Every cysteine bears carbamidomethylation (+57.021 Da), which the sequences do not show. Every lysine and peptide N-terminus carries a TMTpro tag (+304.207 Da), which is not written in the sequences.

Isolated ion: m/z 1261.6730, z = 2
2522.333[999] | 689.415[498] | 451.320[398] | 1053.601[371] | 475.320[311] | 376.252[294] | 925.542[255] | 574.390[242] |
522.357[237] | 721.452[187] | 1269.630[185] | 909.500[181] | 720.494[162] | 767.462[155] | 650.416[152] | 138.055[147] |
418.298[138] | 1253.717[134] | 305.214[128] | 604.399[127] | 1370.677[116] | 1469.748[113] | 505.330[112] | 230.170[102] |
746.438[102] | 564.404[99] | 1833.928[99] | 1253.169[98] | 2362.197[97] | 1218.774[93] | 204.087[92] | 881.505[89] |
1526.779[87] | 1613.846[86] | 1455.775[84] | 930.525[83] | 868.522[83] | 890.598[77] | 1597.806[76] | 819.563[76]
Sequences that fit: unknown
Precursor neutral mass: 2521.331 Da

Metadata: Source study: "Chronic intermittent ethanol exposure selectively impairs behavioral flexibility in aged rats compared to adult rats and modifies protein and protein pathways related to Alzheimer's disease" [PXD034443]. The sample was sourced from Rattus norvegicus. Recorded for this sample: material: hippocampus; time: aged (70 weeks old at start); tmt mix: ethanol gavage and water gavage rats; fraction: 1. The proteins underwent trypsin digestion. MS used: Q Exactive HF.